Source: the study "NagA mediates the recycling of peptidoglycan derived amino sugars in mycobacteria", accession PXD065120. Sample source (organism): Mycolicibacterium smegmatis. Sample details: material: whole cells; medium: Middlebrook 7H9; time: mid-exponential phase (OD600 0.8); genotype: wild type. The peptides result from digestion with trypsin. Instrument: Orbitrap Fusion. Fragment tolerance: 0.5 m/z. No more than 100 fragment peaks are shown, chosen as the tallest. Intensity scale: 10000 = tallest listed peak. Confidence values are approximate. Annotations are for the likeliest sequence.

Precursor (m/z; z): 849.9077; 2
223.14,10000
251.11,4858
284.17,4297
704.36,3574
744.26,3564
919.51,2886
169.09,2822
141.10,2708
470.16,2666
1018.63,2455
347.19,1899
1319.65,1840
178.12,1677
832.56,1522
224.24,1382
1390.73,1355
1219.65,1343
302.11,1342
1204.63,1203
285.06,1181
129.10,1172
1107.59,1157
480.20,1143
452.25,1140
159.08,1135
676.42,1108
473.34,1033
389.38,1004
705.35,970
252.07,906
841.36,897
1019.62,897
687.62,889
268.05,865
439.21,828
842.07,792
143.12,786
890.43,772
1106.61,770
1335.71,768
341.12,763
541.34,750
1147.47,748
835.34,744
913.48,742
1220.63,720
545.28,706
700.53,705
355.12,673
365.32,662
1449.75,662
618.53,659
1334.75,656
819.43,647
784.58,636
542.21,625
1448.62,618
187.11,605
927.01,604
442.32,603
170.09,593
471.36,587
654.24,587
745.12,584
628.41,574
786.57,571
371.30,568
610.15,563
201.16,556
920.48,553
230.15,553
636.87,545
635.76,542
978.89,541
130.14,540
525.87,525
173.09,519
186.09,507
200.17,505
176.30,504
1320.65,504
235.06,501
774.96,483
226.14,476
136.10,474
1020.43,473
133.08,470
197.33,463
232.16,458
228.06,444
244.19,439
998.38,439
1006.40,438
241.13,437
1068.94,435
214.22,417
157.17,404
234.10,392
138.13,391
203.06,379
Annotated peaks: y3 = 389.38, y5 = 704.36, y6 = 819.43, y7 = 890.43, y9 = 1106.61, y10 = 1219.65, y11 = 1334.75, y12 = 1448.62, b2 = 251.11, b3 = 365.32, b4 = 480.20, y1-H2O = 157.17, y3-H2O = 371.30, b3-H2O = 347.19, a2 = 223.14, a4 = 452.25, W immonium = 159.08, y5 M+1 = 705.35, y10 M+1 = 1220.63, y12 M+1 = 1449.75
Top hit: HINDLSEADWETLR - secure
Mods: none
Elemental formula: C73H111N21O26
Theoretical neutral mass: 1697.8009 Da
Bonds covered: 8 of 13
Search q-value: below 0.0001
Protein: Serine hydroxymethyltransferase (glyA, A0R2V7)
Organism: Mycolicibacterium smegmatis
Neutral mass: 1697.801 Da
Order not fixed by the main ion series: H1-I2, S6-E7, W10-E11, T12-R14